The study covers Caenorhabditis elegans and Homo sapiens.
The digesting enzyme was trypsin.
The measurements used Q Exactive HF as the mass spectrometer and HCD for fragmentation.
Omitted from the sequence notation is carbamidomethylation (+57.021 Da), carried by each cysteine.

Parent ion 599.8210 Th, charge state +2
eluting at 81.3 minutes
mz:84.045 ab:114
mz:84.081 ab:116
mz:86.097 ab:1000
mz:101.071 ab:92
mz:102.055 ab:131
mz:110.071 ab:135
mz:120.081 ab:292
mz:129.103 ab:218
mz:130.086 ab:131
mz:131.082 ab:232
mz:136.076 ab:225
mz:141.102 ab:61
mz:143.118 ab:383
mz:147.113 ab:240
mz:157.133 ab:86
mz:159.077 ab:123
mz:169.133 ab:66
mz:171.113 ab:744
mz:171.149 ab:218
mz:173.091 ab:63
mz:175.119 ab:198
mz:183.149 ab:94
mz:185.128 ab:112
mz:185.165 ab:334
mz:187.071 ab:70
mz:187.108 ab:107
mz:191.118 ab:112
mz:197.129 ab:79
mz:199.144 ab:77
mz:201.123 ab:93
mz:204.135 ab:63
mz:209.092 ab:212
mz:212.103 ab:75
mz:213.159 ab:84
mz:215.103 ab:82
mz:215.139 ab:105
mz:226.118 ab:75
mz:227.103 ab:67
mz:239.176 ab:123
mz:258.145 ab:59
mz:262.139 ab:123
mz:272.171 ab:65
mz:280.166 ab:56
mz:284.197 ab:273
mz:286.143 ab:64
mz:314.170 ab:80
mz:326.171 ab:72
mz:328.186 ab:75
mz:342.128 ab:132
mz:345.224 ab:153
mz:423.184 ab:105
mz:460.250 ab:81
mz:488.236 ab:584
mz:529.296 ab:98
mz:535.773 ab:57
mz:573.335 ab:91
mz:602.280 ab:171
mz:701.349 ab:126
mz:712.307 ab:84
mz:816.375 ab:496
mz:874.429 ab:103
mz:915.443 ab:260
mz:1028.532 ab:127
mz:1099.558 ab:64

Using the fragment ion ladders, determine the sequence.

The 2+ precursor ion, m/z 599.8210, has neutral mass 1197.627 Da.

y series, read from the C-terminus, beginning at water plus a proton (19.018):
y1 147.113: +128.095 = K
y2 262.139: +115.026 = D
y4 488.236: +226.097 = possibly E + P (order not shown)
y5 602.280: +114.044 = N
y6 701.349: +99.069 = V
y7 816.375: +115.026 = D
y8 915.443: +99.068 = V
y9 1028.532: +113.089 = L/I
y10 1099.558: +71.026 = A
MH+ minus the last y ion: 99.08 = V

In the b series, reading runs from the N-terminus and begins at a proton (1.007):
b2 171.113: +170.106 = possibly A + V, or G + L/I (order not shown)
b3 284.197: +113.084 = L/I

What the steps support is VALVDVN<226.097>DK; they leave the rest open. I and L are not distinguished.

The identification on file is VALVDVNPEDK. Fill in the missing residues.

- PE: calculated 226.095, observed 226.097
The peptide's calculated mass is 1197.624 Da.

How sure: 99%
Matched peaks:
y1: 147.113
y2: 262.139
y4: 488.236
y5: 602.280
y6: 701.349
y7: 816.375
y8: 915.443
y9: 1028.532
y10: 1099.558
b2: 171.113
b3: 284.197
y1-H2O: 129.103
y1-NH3: 130.086
a2: 143.118
AL-CO internal: 157.133
AL internal: 185.128
LV-CO internal: 185.165
VD-CO internal: 187.108
PE-H2O internal: 209.092
NP internal: 212.103
LV internal: 213.159
VD internal: 215.103
PE internal: 227.103
VDV internal: 314.170
LVD internal: 328.186
PED internal: 342.128
imm(E-H2O): 84.045
imm(K-NH3): 84.081
imm(L/I): 86.097
imm(E): 102.055